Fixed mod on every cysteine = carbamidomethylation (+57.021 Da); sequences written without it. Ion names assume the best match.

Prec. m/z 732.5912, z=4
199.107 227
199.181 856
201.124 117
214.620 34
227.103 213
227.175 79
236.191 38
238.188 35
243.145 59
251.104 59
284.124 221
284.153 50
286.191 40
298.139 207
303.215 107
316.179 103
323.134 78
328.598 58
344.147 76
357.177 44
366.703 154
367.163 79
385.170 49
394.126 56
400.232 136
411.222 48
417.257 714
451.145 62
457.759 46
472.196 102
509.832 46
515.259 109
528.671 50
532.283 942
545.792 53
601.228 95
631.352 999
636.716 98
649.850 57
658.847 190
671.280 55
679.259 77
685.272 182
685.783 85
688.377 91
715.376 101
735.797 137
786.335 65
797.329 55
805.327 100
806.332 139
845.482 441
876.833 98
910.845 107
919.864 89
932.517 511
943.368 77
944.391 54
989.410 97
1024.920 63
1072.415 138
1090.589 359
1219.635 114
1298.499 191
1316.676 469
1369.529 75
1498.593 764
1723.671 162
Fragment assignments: [(199.107, "int EP-CO"), (199.181, "a2"), (201.124, "int SL"), (227.103, "int EP"), (227.175, "b2"), (243.145, "int NK"), (284.124, "int PEG"), (286.191, "y2-NH3"), (298.139, "int EPA"), (303.215, "y2"), (316.179, "y5 2+"), (366.703, "y6 2+"), (385.170, "int PEGT"), (400.232, "y3-NH3"), (411.222, "int PAEL"), (417.257, "y3"), (457.759, "y8-H2O 2+"), (515.259, "y4-NH3"), (532.283, "y4"), (545.792, "y10 2+"), (631.352, "y5"), (649.850, "y12-H2O 2+"), (658.847, "y12 2+"), (715.376, "y13 2+"), (845.482, "y7"), (932.517, "y8"), (943.368, "b8"), (1072.415, "b9"), (1090.589, "y10"), (1219.635, "y11"), (1298.499, "b11"), (1316.676, "y12"), (1369.529, "b12"), (1498.593, "b13")]
Best match: LIDDYGVEEEPAELPEGTSLTVDNKR and a calcium ion in place of two protons (+37.947 Da), position not fixed by the fragments (probable)
Protein match: Transcriptional activator protein Pur-alpha (PURA, Q00577)
Protein positions: 205-230

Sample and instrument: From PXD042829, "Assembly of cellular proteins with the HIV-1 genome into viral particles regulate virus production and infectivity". The sample was sourced from Homo sapiens. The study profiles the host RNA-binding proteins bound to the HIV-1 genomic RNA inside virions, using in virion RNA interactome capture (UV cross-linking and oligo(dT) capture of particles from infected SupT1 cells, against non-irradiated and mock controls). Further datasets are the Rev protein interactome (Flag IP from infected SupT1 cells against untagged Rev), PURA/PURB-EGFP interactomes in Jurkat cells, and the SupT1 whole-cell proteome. Sample conditions: strain: Jurkat Flp-In T-REx; material: GFP-trap immunoprecipitate from cell lysate. The proteins were cleaved with trypsin. MS used: Q Exactive. The peak lists were processed by MaxQuant, which moves fragments of known charge to their 1+ m/z.